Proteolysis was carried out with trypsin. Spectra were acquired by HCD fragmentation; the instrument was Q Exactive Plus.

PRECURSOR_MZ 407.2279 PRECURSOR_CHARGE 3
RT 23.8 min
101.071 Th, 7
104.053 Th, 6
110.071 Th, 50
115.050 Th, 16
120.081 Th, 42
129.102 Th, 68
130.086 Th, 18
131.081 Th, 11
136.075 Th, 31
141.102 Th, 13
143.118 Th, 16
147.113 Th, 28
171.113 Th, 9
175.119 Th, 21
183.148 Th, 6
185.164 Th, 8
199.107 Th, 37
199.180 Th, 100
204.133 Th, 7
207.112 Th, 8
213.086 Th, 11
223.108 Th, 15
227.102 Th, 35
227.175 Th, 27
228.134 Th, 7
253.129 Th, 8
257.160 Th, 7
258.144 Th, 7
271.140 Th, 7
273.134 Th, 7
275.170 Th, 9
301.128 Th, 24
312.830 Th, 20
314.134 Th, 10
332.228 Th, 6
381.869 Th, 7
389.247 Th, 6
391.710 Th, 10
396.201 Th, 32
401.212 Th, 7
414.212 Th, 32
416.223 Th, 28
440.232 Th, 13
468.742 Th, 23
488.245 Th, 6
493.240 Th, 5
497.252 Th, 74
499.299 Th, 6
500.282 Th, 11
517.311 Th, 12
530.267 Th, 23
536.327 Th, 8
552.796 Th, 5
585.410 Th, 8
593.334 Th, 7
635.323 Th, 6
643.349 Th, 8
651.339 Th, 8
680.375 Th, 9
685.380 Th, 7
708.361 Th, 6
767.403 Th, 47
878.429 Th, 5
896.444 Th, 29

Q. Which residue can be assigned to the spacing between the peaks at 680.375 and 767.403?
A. Here the gap is 87.028, a match for serine (S) with its residue mass of 87.032.

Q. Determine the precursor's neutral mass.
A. 1218.662 Da. Working: subtract the proton mass 1.00728 from the m/z, then multiply by 3.

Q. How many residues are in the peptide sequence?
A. Peptide length = 9 residues.

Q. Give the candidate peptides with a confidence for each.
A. LLPESYK(gg)QK (confidence 99%)

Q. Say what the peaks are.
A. {"a2": 199.180, "y7^2+": 497.252, "y1-H2O": 129.102, "y5": 767.403, "immonium Y": 136.075, "y6": 896.444, "y1": 147.113, "b2": 227.175, "y1-NH3": 130.086, "y3": 517.311, "y3-NH3": 500.282, "int(PES)": 314.134, "y2": 275.170, "y4": 680.375, "y2-NH3": 258.144, "immonium Q": 101.071, "y2-H2O": 257.160, "y7-H2O^2+": 488.245, "y3-H2O": 499.299, "y6-H2O": 878.429, "int(SYK(gg))": 493.240}

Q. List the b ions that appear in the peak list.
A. b2.

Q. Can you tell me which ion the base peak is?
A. The ion observed at m/z 199.180 is a2. It represents the first 2 residues (LL), charge 1+, minus CO.

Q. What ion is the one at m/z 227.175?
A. m/z 227.175 is identified as b2, representing the first 2 residues (LL), charge 1+.